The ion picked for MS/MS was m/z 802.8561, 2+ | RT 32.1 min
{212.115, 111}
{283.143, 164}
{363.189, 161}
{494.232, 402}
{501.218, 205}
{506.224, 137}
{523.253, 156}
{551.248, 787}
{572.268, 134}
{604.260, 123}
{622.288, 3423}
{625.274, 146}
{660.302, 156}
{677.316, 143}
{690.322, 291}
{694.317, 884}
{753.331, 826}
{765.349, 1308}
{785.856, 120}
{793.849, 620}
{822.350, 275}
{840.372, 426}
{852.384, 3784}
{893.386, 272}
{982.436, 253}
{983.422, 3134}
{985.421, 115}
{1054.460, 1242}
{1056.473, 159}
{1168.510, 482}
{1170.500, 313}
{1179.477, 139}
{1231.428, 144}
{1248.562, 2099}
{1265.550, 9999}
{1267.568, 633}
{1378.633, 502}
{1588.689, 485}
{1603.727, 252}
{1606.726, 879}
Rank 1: (-17.03)-QDLPNAMSAAEMTDK - 99%
Modified residues: cyclisation to pyroglutamate on the N-terminus
Molecular formula: C65H105N17O26S2
Explained intensity: 82%
Measured neutral mass: 1603.698 Da
Order taken from the database: Q1-D2, T13-K15
What each peak is: 363.189 (y3+ +TDK), 494.232 (y4+ +M), 694.317 (y6+ +AE), 765.349 (y7+ +A), 852.384 (y8+ +S), 983.422 (y9+ +M), 1054.460 (y10+ +A), 1168.510 (y11+ +N), 1265.550 (y12+ +P), 1378.633 (y13+ +L), 551.248 (b5+), 622.288 (b6+ +A), 753.331 (b7+ +M), 840.372 (b8+ +S), 982.436 (b10+ +AA), 822.350 (b8-H2O+), 893.386 (b9-H2O+), 523.253 (a5+), 793.849 (p-H2O++), 283.143 (internal PNA), 501.218 (internal PNAMS)

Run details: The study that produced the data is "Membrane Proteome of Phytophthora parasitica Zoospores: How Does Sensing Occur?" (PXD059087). The specimen is from Phytophthora nicotianae. The sample: material: zoospore flagella membrane fraction; time: zoospore stage; medium: V8 liquid medium, then 2% water agar for 7 days, zoospores released in water; extract: membrane-enriched (Mem-PER), SDS-PAGE gel band in-gel tryptic digest. The peptides result from digestion with trypsin. MS/MS acquired on timsTOF Pro.